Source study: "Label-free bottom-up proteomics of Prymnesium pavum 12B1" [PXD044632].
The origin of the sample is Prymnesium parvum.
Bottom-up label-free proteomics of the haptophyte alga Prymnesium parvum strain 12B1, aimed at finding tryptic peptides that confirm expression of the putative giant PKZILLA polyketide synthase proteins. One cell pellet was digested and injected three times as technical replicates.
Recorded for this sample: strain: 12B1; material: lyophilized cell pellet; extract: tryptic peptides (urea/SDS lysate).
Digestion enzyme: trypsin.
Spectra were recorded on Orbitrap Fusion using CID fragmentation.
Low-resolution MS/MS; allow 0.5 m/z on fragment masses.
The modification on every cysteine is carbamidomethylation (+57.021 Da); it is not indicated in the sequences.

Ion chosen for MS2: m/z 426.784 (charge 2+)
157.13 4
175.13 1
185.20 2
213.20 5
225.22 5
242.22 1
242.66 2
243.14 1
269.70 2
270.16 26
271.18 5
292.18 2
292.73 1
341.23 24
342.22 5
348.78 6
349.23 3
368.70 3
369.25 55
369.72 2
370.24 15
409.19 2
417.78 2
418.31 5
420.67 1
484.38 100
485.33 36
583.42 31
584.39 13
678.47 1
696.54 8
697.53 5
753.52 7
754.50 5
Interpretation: VGIVPVLR
Chance of being right: 99%
Lower-ranked matches: none found
Formula: C40H73N11O9
Cleavages seen: 5 of 7
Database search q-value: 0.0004
Protein match: Phosphoribosyltransferase domain-containing protein (AB1Y20_004650, A0AB34IZE1)
Position in protein: 70-77
Organism: Prymnesium parvum
Measured neutral mass: 851.553 Da
Peaks accounted for: 175.13 -> y1 | 242.22 -> a3 | 242.66 -> y4 2+ | 270.16 -> b3 | 341.23 -> a4 | 348.78 -> y6 2+ | 369.25 -> b4 | 484.38 -> y4 | 485.33 -> y4 isotope | 583.42 -> y5 | 584.39 -> y5 isotope | 696.54 -> y6 | 753.52 -> y7